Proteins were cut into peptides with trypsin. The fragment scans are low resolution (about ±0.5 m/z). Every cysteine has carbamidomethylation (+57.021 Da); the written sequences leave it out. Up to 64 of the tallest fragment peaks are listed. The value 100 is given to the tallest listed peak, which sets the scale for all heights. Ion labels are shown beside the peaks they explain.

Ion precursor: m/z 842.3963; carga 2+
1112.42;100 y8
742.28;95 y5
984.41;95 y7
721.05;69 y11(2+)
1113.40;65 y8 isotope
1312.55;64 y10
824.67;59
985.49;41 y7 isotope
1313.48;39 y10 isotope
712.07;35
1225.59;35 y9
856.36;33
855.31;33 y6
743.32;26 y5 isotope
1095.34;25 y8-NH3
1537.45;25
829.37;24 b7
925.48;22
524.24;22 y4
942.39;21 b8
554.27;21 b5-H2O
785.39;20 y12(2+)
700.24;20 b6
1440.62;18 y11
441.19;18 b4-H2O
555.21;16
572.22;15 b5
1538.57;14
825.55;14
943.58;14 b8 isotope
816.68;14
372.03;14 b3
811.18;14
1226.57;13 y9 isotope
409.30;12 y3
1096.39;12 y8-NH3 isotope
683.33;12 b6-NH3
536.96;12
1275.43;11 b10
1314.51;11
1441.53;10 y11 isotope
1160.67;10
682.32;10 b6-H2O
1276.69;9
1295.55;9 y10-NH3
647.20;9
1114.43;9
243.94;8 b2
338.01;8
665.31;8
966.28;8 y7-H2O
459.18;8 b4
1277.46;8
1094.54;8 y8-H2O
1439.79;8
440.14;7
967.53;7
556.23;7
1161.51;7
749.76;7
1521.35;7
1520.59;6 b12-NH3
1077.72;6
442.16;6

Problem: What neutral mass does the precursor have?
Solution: First m/z − 1.00728, then × 2: 1682.778 Da.

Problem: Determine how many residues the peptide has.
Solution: 13 residues.

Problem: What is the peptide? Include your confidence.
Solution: {"NEQSLQEIW[Dioxidation]DYVK": "90%"}

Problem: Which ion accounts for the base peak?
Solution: m/z 1112.42 is identified as y8, representing the last 8 residues (QEIWDYVK), charge 1+.

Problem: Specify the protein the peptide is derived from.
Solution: LINE-1 retrotransposable element ORF1 protein (L1RE1, Q9UN81), residues 142 to 154.

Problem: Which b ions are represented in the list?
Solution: b2, b3, b4, b5, b6, b7, b8 and b10.